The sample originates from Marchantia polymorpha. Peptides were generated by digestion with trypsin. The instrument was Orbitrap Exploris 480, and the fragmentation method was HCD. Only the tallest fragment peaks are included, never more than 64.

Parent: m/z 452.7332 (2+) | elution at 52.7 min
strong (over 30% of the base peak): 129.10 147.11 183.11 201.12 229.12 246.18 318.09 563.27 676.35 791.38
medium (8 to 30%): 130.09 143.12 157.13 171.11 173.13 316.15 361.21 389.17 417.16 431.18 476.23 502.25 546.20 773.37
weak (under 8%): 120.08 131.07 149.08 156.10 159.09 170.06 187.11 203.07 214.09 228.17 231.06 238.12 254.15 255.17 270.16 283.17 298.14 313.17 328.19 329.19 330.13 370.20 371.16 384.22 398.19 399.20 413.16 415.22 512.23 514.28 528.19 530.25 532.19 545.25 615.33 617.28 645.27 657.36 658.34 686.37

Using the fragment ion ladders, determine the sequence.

For the precursor at m/z 452.7332 in charge state 2+, the neutral mass is 903.452 Da.

y ladder (C-terminus first), start = water + proton (19.018):
y1 147.11: +128.09 = K
y2 246.18: +99.07 = V
y3 361.21: +115.03 = D
y4 476.23: +115.02 = D
y5 563.27: +87.04 = S
y6 676.35: +113.08 = L/I
y7 791.38: +115.03 = D
Last y ion to whole peptide (MH+): 113.08 = L/I

The matching sequence is LDISDDVK, which has a calculated mass of 903.455 Da. The ladders do not distinguish L from I.

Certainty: high, 99%
Identified fragments: a2 201.12, y7 791.38, y5 563.27, y6 676.35, y2 246.18, b2 229.12, internal-SDD 318.09, y1 147.11, y1-H2O 129.10, internal-DISD 431.18, y3 361.21, y4 476.23, internal-SDDV 417.16, y1-NH3 130.09, y7-H2O 773.37, internal-DIS 316.15, y2-H2O 228.17, internal-SD 203.07, y6-H2O 658.34, internal-DIS-H2O 298.14, y5-H2O 545.25, internal-DDV 330.13, internal-DD 231.06